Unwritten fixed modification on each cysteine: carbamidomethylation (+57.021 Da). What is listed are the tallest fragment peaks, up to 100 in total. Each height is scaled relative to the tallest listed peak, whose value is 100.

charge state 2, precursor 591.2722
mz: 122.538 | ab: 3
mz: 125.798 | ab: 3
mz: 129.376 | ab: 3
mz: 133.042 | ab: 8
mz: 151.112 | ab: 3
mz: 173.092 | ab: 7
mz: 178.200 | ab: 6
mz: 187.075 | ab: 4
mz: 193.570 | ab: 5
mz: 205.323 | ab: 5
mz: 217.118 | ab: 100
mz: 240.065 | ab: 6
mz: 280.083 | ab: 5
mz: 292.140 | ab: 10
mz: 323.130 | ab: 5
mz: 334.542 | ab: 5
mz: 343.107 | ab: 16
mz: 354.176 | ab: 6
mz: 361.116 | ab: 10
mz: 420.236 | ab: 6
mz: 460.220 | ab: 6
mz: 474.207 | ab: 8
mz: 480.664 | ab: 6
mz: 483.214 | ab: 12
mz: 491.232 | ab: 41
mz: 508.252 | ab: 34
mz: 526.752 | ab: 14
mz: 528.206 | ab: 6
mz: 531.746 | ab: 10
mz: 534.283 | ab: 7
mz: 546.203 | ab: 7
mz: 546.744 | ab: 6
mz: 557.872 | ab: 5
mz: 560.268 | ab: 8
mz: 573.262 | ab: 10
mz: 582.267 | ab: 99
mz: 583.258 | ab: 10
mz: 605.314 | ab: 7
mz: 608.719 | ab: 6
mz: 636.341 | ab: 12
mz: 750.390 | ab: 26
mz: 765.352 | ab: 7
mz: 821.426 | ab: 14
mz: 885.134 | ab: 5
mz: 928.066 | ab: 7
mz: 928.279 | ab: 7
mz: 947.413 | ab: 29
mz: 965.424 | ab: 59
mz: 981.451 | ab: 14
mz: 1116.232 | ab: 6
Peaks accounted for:
mz,ion
217.12,y2 +PT
354.18,y3 +H
508.25,y5 +PG
636.34,y6 +K
750.39,y7 +N
821.43,y8 +A
981.45,y9 +C
491.23,y9(2+)
526.75,y10(2+) +A
361.12,b3 +EAC
546.20,b5 +AN
965.42,b9
483.21,b9(2+)
531.75,b10(2+) +P
343.11,b3-H2O
947.41,b9-H2O
474.21,b9-H2O(2+)
173.09,a2
582.27,precursor-H2O(2+)
292.14,PGH internal
420.24,KPGH internal
133.04,C(cam) immonium
Match: EACANKPGHPT, 0.99
Formula: C48H76N16O17S; Monoisotopic mass: 1180.5295 Da; Bonds covered: 9 of 10; Residues whose order the peaks leave open: P7-G8

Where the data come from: MS/MS fragmentation: HCD. No biological sample was used; the peptides were synthesised.